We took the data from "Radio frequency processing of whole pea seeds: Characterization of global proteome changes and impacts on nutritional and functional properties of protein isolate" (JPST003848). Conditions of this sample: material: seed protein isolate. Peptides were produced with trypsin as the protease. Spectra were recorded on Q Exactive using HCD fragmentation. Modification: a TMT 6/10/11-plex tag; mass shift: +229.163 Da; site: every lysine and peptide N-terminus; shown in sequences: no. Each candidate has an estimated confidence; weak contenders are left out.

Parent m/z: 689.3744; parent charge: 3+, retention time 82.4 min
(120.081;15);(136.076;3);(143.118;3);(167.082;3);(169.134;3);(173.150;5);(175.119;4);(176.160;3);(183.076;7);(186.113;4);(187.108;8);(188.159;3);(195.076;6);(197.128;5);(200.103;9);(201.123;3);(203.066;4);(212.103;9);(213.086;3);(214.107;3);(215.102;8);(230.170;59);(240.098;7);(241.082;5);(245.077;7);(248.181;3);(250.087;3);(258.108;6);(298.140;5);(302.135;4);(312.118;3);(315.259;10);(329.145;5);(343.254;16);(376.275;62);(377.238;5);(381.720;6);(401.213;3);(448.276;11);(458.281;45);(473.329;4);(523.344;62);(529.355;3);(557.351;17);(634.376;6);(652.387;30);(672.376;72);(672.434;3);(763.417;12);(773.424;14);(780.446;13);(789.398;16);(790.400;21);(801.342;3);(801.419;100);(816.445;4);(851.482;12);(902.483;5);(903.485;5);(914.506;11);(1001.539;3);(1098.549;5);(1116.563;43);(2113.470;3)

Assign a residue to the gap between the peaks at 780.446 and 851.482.
Observed difference: 71.036. Matching residue: alanine (A). Residue mass: 71.037.

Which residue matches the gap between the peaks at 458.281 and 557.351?
The spacing of 99.070 matches valine (V), whose residue mass is 99.068.

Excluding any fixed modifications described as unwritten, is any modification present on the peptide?
No.

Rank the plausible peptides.
IDVDELSDVAQEFK
Estimated confidence: 99%
Next best: -

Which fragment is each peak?
imm(F) = 120.08; internal DV-CO = 187.11; internal AQ = 200.10; internal LS = 201.12; internal SD = 203.07; internal DV = 215.10; cleaved tag = 230.17; internal QE-H2O = 240.10; internal DE = 245.08; internal QE = 258.11; internal SDV = 302.14; a1 = 315.26; internal AQE = 329.15; b1 = 343.25; y1 = 376.28; y4-H2O^2+ = 381.72; b2 = 458.28; y2 = 523.34; a3 = 529.36; b3 = 557.35; y3-H2O = 634.38; y3 = 652.39; b4 = 672.38; y4-NH3 = 763.42; a5 = 773.42; y4 = 780.45; b5 = 801.42; y5 = 851.48; b6 = 914.51; b7 = 1001.54; b8-H2O = 1098.55; b8 = 1116.56

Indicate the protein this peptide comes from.
Thioredoxin h (Q8GUR8, Pisum sativum), residues 81 to 94; it is shared, with other genes numbering 1.

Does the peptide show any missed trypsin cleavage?
None present.

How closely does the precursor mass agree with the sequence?
Using the theoretical m/z of 689.3734, one obtains an error of +1.4 ppm.

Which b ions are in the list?
b1, b2, b3, b4, b5, b6, b7 and b8.